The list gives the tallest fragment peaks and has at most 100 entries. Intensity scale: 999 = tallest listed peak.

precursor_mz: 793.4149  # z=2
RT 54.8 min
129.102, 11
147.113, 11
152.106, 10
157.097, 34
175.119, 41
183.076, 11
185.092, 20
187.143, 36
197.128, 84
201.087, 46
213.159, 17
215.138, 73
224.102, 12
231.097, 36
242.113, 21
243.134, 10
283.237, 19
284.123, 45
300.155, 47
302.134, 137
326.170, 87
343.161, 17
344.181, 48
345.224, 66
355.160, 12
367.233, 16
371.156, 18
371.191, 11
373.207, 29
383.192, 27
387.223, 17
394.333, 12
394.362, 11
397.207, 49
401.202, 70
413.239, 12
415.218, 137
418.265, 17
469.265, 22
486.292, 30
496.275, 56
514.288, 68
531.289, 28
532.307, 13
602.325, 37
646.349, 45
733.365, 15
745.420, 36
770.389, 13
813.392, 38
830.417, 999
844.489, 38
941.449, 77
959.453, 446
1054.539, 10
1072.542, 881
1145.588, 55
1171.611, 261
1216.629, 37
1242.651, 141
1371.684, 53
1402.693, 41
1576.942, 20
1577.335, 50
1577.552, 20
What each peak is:
* 175.12 = y1 +R
* 345.22 = y3 +GL
* 531.29 = y5 +GE
* 602.33 = y6 +A
* 733.37 = y7 +M
* 830.42 = y8 +P
* 959.45 = y9 +E
* 1072.54 = y10 +I
* 1171.61 = y11 +V
* 1242.65 = y12 +A
* 1371.68 = y13 +E
* 215.14 = b2 +LT
* 344.18 = b3 +E
* 415.22 = b4 +A
* 514.29 = b5 +V
* 813.39 = y8-NH3
* 941.45 = y9-H2O
* 1054.54 = y10-H2O
* 197.13 = b2-H2O
* 326.17 = b3-H2O
* 397.21 = b4-H2O
* 496.28 = b5-H2O
* 187.14 = a2
* 387.22 = a4
* 486.29 = a5
* 183.08 = internal EA-H2O
* 201.09 = internal EA
* 213.16 = internal VI
* 231.10 = internal TE
* 243.13 = internal IE
* 284.12 = internal TEA-H2O
* 300.16 = internal EAV
* 302.13 = internal TEA
* 401.20 = internal TEAV
* 413.24 = internal EAVI
ID: LTEAVIEPMAGEGLR [0.99]
Modifications: none
Calculated mass: 1584.8181 Da
Error: -1.8 ppm
Observed mass: 1584.815 Da
Residues the ladder does not order: L1-T2, G11-E12, G13-L14
Likely co-fragmented peptide: SPGEAWDVVNNTGLK, charge 2, m/z 793.89; its peaks: y1 147.11, b2 185.09, b3 242.11, b4 371.16, y4 418.27, y5 532.31, y6 646.35, y7 745.42, y8 844.49, y10 1145.59, y11 1216.63, y13 1402.69

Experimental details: The sample was prepared from Schistosoma mansoni. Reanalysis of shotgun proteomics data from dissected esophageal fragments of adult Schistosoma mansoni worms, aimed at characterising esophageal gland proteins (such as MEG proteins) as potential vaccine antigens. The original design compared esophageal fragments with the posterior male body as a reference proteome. Conditions of this sample: material: esophageal fragment of adult worm; time: adult, 45 days after mouse infection. The proteins were cleaved with trypsin. Mass spectrometer used: Q Exactive HF.